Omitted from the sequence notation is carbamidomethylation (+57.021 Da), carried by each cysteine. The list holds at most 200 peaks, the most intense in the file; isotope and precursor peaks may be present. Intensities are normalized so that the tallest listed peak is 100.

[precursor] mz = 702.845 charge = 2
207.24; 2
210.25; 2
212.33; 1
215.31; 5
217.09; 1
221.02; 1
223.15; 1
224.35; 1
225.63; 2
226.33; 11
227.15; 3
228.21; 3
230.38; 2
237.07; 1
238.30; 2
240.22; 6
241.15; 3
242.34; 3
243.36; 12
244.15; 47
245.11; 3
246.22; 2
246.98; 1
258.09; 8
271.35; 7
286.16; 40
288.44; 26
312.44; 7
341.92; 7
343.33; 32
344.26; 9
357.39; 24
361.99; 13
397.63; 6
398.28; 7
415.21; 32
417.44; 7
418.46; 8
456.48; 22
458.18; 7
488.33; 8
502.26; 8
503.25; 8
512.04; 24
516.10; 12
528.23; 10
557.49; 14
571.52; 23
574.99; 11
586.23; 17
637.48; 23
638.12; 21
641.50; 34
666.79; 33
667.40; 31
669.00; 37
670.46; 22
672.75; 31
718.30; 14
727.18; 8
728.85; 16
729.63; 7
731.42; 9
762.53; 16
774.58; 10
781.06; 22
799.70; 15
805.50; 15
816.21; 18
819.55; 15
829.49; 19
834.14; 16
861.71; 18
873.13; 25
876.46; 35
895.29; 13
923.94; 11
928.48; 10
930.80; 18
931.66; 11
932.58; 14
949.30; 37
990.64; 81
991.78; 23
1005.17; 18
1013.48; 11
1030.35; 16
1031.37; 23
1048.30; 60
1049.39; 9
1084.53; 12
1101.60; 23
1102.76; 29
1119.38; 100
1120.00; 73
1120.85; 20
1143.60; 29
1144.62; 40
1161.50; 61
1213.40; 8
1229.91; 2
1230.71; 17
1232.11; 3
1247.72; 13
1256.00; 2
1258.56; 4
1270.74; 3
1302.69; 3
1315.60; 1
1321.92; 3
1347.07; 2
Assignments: 244.15 is y(2), 258.09 is a(2), 286.16 is b(2), 357.39 is y(3), 398.28 is b(3)-NH3, 415.21 is b(3), 456.48 is y(4), 512.04 is b(4)-NH3, 571.52 is y(5), 586.23 is b(5), 718.30 is y(6), 816.21 is b(7)-H2O, 819.55 is y(7), 834.14 is b(7), 876.46 is y(8), 949.30 is b(8), 990.64 is y(9), 991.78 is y(9) isotope, 1030.35 is b(9)-H2O, 1031.37 is b(9)-NH3, 1048.30 is b(9), 1049.39 is b(9) isotope, 1101.60 is y(10)-H2O, 1119.38 is y(10), 1143.60 is b(10)-H2O, 1161.50 is b(10), 1247.72 is y(11), 1258.56 is b(11)
Top candidate: (+26)-MQENGTFDVLPK
Confidence: 85%
Modifications: an acetaldehyde adduct on the N-terminus | Theoretical neutral mass: 1403.6755 Da | Explained intensity: 45% | Bond coverage: 11 of 11 | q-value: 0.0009 | Neutral mass: 1403.675 Da | Order not fixed by the main ion series: none

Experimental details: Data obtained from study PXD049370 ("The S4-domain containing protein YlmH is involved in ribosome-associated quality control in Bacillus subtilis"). The sample originates from Bacillus subtilis subsp. subtilis str. 168. Experimental condition: strain: 168; material: cells; medium: LB; extract: anti-FLAG affinity pull-down, in-gel tryptic digest. The protein sample was treated with trypsin for digestion. Note that the instrument was Q Exactive Plus. Fragment m/z values are accurate only to about 0.5.